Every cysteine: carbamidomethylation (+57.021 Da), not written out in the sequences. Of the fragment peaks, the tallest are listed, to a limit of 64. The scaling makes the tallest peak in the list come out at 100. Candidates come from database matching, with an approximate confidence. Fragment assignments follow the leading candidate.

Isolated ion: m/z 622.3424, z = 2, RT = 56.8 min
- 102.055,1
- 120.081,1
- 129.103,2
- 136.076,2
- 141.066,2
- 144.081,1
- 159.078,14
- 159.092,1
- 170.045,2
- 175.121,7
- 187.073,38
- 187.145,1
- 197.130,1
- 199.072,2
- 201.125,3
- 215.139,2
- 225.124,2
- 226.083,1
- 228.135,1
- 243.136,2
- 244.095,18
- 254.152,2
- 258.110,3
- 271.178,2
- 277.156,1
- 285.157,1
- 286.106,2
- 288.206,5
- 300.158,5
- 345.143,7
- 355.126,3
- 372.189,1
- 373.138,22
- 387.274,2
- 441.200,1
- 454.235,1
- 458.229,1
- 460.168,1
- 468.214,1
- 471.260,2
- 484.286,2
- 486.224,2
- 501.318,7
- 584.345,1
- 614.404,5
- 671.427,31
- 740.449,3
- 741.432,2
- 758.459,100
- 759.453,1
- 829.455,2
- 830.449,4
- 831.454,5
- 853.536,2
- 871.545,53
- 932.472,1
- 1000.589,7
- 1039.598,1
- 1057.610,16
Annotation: y1 +R (175.121), y2 +L (288.206), y3 +V (387.274), y4 +N (501.318), y5 +L (614.404), y6 +G (671.427), y7 +S (758.459), y8 +I (871.545), y9 +Q(+0.98) (1000.589), y10 +G (1057.610), b2 +DA (187.073), b3 +G (244.095), b4 +Q(+0.98) (373.138), b5 +I (486.224), y2-NH3 (271.178), y7-H2O (740.449), y7-NH3 (741.432), y8-H2O (853.536), y10-H2O (1039.598), b3-H2O (226.083), b4-H2O (355.126), b5-H2O (468.214), a2 (159.078), a4 (345.143), a5 (458.229), int IS (201.125), int Q(+0.98)I-CO (215.139), int LN (228.135), int Q(+0.98)I (243.136), int AGQ(+0.98) (258.110), int GLN (285.157), int GQ(+0.98)I (300.158), int SGLN (372.189)
Candidate: DAGQ(+0.98)ISGLNVLR (secure)
Mods: deamidation on Q4
Molecular formula: C52H90N16O19
Bond coverage: 10 of 11
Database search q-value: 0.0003
Protein: Stress-70 protein, mitochondrial (HSPA9, P38646)
Precursor neutral mass: 1242.670 Da
Residues the ladder does not order: D1-A2

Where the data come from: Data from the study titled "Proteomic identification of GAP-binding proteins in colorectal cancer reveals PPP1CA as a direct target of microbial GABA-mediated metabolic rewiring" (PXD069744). In terms of species, the sample is from Homo sapiens. The study looks for proteins that bind glyceraldehyde-3-phosphate (GAP) in colorectal cancer cells, as part of work linking microbial GABA, TPI1-generated GAP and YAP signalling in obesity-associated colorectal cancer. RKO cell lysates were incubated with GAP or DMSO vehicle in a drug affinity responsive target stability (DARTS) experiment, with three replicates each, and analysed by label-free proteomics. Conditions of this sample: strain: RKO; material: cell lysate; health: colorectal cancer; treatment: vehicle (DMSO). Protein cleavage by trypsin. Instrument used: Orbitrap Fusion Lumos. Fragmentation used: HCD.